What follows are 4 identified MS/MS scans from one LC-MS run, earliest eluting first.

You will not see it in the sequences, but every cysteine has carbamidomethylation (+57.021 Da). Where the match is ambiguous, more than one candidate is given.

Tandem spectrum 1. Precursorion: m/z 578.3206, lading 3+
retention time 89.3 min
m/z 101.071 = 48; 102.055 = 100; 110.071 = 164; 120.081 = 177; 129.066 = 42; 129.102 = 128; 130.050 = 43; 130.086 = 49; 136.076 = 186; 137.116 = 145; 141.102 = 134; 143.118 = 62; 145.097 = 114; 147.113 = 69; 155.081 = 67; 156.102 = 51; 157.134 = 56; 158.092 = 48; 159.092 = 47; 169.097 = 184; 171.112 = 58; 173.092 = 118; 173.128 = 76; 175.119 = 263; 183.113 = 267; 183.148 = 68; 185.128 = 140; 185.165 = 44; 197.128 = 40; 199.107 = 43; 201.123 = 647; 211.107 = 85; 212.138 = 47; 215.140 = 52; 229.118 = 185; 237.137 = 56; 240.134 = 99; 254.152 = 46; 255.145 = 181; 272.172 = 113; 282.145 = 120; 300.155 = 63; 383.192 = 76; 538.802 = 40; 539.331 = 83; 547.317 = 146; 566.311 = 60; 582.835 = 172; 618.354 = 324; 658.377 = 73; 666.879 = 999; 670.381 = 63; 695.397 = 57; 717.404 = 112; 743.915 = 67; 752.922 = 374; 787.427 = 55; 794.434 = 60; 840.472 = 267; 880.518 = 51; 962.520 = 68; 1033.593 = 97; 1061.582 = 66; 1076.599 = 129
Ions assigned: a1 = 102.055, F immonium = 120.081, internal-PA-CO = 141.102, internal-VA-CO = 143.118, internal-AT-CO = 145.097, internal-PG = 155.081, y1-NH3 = 158.092, internal-PA = 169.097, internal-VA = 171.112, internal-AT = 173.092, y1 = 175.119, internal-VP = 197.128, internal-TP = 199.107, a2 = 201.123, b2-H2O = 211.107, b2 = 229.118, internal-PAA = 240.134, y2-NH3 = 255.145, y2 = 272.172, b3-H2O = 282.145, b3 = 300.155, b4-H2O = 383.192, y10-NH3++ = 538.802, y5 = 539.331, y10++ = 547.317, y11++ = 582.835, y12++ = 618.354, y13++ = 666.879, y14++ = 717.404, y15-H2O++ = 743.915, y15++ = 752.922, y8 = 840.472, y10-NH3 = 1076.599
Sequences that fit:
1) EVATPAAPRPGFPAVPR - 0.99
Bonds covered: 10 of 16; Species: Homo sapiens; Precursor neutral mass: 1731.940 Da; Residues whose order the peaks leave open: E1-V2, P8-R9, P10-F12, P13-V15

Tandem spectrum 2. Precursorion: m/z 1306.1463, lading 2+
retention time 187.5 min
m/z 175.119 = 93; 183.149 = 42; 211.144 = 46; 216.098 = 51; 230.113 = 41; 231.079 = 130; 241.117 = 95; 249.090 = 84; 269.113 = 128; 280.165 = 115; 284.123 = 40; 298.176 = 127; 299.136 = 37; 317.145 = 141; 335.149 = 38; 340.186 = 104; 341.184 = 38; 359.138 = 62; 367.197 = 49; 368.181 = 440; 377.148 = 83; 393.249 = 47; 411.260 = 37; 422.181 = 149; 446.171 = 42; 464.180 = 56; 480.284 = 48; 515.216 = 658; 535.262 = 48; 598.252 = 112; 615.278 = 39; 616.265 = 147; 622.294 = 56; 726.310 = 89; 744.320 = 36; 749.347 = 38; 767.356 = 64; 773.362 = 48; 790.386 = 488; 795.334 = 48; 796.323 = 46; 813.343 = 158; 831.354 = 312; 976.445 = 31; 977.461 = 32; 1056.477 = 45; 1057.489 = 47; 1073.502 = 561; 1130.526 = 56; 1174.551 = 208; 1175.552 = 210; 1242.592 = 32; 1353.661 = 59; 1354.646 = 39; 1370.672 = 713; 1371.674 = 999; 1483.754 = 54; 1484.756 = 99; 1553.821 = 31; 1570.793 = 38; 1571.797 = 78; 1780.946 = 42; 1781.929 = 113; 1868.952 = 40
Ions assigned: y1 = 175.119, internal-PLS-H2O = 280.165, internal-PGE = 284.123, internal-PLS = 298.176, y2 = 335.149, internal-PLSL = 411.260, y3 = 422.181, y4 = 535.262, y5 = 622.294, y7-NH3 = 773.362, y7 = 790.386, y9 = 976.445, y10-NH3 = 1056.477, y10-NH3 13C = 1057.489, y10 = 1073.502, y11 = 1174.551, y11 13C = 1175.552, y13 = 1370.672, y13 13C = 1371.674, y14 = 1483.754, y15 = 1570.793
Sequences that fit:
1) (+42.01)-DIVMTQTPLSLPVTPGEPASISCR - 0.90
Bonds covered: 12 of 23; Precursor neutral mass: 2610.278 Da; Residues whose order the peaks leave open: D1-L9, P12-V13, G16-E17, P18-A19

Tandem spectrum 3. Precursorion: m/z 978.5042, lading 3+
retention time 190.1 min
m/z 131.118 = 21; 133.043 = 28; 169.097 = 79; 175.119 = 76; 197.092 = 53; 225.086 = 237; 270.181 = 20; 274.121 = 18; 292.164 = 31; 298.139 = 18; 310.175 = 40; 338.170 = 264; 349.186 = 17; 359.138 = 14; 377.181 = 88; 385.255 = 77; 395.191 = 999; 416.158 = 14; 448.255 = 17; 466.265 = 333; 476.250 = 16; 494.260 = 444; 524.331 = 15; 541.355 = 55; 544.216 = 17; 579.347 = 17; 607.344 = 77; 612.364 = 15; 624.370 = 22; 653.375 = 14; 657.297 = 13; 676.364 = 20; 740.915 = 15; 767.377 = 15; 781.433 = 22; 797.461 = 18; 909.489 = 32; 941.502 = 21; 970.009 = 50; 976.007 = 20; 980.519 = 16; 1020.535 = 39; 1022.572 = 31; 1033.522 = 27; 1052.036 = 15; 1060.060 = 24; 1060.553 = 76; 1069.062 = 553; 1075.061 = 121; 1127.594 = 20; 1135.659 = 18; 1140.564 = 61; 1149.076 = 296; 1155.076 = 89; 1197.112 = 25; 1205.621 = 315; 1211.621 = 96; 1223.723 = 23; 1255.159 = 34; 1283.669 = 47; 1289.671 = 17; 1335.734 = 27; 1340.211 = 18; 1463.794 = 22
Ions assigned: C(cam) immonium = 133.043, y1 = 175.119, internal-LGV = 270.181, internal-CPT = 359.138, y3 = 385.255, internal-CPTG = 416.158, y4-NH3 = 524.331, y4 = 541.355, internal-PTGCQ = 544.216, y10++ = 612.364, y5-NH3 = 653.375, y12++ = 740.915, y6-NH3 = 781.433, y13++ = 797.461, y7-NH3 = 909.489, y15++ = 941.502, y16++ = 970.009, y17++ = 1020.535, y8-NH3 = 1022.572, y18-H2O++ = 1060.060, y18-NH3++ = 1060.553, y18++ = 1069.062, y9-NH3 = 1135.659, y19-NH3++ = 1140.564, y19++ = 1149.076, y20-NH3++ = 1197.112, y20++ = 1205.621, y10 = 1223.723, y21++ = 1255.159, y22++ = 1283.669, y11-NH3 = 1335.734, y23++ = 1340.211, y12-NH3 = 1463.794
Sequences that fit:
1) (+42.01)-PDLGVLCPTGCQLQEALLQQERPIR - 0.99
Bonds covered: 15 of 24; Species: Homo sapiens; Precursor neutral mass: 2932.491 Da; Residues whose order the peaks leave open: P1-D2, C11-Q12, Q14-E15, A16-E21, P23-I24

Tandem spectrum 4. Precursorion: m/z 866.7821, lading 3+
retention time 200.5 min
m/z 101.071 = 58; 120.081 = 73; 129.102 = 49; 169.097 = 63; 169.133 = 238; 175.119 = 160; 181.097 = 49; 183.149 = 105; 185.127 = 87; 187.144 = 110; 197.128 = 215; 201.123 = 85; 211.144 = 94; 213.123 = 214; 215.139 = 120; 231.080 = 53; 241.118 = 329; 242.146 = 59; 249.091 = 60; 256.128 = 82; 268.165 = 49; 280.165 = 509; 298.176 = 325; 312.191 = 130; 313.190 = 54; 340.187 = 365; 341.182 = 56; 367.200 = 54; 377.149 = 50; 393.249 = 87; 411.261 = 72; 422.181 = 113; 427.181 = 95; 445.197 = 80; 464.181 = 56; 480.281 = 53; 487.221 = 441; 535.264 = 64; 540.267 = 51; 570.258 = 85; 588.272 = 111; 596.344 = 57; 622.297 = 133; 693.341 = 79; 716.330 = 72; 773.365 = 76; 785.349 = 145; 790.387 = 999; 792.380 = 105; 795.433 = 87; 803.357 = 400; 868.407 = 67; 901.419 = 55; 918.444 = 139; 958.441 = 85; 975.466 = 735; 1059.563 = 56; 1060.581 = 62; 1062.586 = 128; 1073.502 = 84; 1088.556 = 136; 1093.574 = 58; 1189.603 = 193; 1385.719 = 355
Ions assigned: Q immonium = 101.071, internal-PA = 169.097, internal-PV-CO = 169.133, y1 = 175.119, internal-PL-CO = 183.149, internal-TL-CO = 187.144, internal-PV = 197.128, internal-LS = 201.123, internal-PL = 211.144, internal-TL = 215.139, internal-PAS = 256.128, internal-SPL-H2O = 280.165, internal-SPL = 298.176, internal-PLSL = 411.261, y3 = 422.181, b4 = 487.221, y4 = 535.264, b5-H2O = 570.258, b5 = 588.272, internal-PVTLGQ = 596.344, y5 = 622.297, y6 = 693.341, b6 = 716.330, y7-NH3 = 773.365, b7-H2O = 785.349, y7 = 790.387, b7 = 803.357, y8-NH3 = 901.419, y8 = 918.444, y9-NH3 = 958.441, y9 = 975.466, y10 = 1088.556, y11 = 1189.603, y13 = 1385.719
Sequences that fit:
1) (+42.01)-DVVMTQSPLSLPVTLGQPASISCR - 0.99
Bonds covered: 15 of 23; Precursor neutral mass: 2597.324 Da; Residues whose order the peaks leave open: D1-M4, P8-L11, P12-V13, S22-C23

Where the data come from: Taxon: Homo sapiens. The sample: material: breast tumour tissue (FFPE) spiked with super-SILAC mix. Ion dissociation was performed by HCD.